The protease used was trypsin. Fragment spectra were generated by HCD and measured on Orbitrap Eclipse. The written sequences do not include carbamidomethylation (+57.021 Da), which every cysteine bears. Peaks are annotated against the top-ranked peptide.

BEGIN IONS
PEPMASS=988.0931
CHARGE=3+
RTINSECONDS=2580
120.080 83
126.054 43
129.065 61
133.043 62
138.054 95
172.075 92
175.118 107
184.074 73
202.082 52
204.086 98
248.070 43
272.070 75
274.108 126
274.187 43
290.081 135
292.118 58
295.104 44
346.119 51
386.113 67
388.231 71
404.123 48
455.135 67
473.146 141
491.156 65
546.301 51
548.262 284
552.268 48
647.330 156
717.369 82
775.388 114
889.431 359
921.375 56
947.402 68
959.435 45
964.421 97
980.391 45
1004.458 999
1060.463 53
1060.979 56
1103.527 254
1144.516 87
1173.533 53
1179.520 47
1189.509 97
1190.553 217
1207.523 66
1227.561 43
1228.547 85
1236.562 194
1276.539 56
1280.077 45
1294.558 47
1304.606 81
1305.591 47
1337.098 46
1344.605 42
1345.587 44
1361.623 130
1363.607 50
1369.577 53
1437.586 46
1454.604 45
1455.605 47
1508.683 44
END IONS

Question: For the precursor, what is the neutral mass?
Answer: 2961.257 Da, which is the difference m/z − 1.00728 multiplied by 3.

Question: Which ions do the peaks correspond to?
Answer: 175.12: y1 +R; 274.19: y2 +V; 388.23: y3 +N; 548.26: y4 +C; 647.33: y5 +V; 775.39: y6 +Q; 889.43: y7 +N; 1004.46: y8 +D; 1103.53: y9 +V; 552.27: y9^2; 1190.55: y10 +S; 1304.61: y11 +N; 1361.62: y12 +G; 1508.68: y13 +F; 1144.52: y21^2; 1236.56: y23^2 +PS; 1280.08: y24^2 +S; 1337.10: y25^2 +N; 290.08: b2 +EC; 404.12: b3 +N; 491.16: b4 +S; 980.39: b9; 1207.52: b12 +GGL; 1294.56: b13 +S; 1173.53: y10-NH3; 1344.61: y12-NH3; 1179.52: y22-NH3^2; 1227.56: y23-H2O^2; 272.07: b2-H2O; 386.11: b3-H2O; 473.15: b4-H2O; 1189.51: b12-H2O; 1276.54: b13-H2O; 921.38: b18-H2O^2; 202.08: int. NS; 248.07: int. SC; 120.08: Imm-F; 133.04: Imm-C(cam)

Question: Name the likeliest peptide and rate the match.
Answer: ECNSPSPAHGGLSCFGNSVDNQVCNVR - near certain, 99%

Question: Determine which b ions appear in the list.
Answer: b2, b3, b4, b9, b12 and b13.

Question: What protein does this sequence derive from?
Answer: Female cement gland secreted 1 (LSAA_1793, A0A649ZUQ4), residues 399 to 425; the same sequence is also encoded elsewhere (other genes: 3).